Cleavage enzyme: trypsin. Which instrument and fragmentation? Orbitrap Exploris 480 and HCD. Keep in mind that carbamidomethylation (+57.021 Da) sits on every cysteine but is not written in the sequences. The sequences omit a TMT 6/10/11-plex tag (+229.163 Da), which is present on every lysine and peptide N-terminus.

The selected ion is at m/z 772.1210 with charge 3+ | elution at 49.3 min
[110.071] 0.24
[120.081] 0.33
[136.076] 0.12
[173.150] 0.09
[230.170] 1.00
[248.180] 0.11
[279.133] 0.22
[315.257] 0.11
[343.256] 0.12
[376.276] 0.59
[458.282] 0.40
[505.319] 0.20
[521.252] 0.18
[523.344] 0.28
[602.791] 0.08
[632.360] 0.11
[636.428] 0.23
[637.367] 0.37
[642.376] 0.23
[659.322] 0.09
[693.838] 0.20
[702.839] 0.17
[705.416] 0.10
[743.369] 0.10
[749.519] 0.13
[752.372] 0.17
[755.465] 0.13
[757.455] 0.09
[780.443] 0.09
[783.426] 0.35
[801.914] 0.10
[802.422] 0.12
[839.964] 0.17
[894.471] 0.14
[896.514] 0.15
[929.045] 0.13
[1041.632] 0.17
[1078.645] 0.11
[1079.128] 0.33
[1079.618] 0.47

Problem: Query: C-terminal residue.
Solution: The residue is lysine (K).

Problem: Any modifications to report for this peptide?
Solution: Negative.

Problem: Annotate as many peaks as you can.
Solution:
ion	m/z
y1 +K	376.276
y2 +F	523.344
y3 +L	636.428
y4 +I	749.519
y6 +YE	1041.632
y8^2+ +KD	757.455
y11^2+ +LTE	929.045
b1 +L	343.256
b2 +D	458.282
b7^2+	637.367
b9^2+ +YE	783.426
b10^2+ +I	839.964
b11^2+ +L	896.514
a1	315.257
immonium F	120.081
immonium Y	136.076
cleaved tag	230.170

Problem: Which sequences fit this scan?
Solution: LDLTEKDYEILFK
Reliability: near certain